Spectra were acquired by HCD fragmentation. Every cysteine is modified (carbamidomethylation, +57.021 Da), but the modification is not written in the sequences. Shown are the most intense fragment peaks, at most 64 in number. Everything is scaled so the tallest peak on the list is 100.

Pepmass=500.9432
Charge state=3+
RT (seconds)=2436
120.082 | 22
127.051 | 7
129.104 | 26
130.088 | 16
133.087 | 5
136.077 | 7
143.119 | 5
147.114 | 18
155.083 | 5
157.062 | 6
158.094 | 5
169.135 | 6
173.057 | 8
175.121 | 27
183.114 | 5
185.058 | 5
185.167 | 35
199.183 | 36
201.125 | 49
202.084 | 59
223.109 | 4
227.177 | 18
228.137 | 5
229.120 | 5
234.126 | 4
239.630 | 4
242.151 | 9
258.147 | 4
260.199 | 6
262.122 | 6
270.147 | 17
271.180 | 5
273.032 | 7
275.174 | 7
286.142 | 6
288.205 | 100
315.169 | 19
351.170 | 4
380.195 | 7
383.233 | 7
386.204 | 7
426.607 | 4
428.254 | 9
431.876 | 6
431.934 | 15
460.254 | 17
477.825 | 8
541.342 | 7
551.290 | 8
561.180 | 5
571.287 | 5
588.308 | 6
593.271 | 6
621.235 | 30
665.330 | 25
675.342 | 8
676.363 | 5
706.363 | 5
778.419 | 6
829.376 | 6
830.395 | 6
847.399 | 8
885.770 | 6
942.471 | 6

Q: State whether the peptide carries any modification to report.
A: None to report.

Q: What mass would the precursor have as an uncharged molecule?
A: Applying (m/z − 1.00728) × 3 yields 1499.808 Da.

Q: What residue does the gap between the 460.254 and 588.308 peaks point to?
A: The gap equals 128.054 and corresponds to glutamine (Q), which has a residue mass of 128.059.

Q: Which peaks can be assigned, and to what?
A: 158.094 y1-NH3, 175.121 y1, 185.058 b2-NH3, 202.084 b2, 271.180 y2-NH3, 286.142 int. LGD, 288.205 y2, 315.169 b3, 386.204 y3-NH3, 428.254 b4, 460.254 y4, 541.342 b5, 571.287 y5-NH3, 588.308 y5, 675.342 y6, 847.399 y8, 942.471 y9-H2O

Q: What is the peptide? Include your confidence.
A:
* SNIILLGDSQGDLR, probability 99%

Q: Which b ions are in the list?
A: b2, b3, b4 and b5.

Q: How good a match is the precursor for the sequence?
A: Since the calculated m/z is 500.9387, the error works out to +8.9 ppm.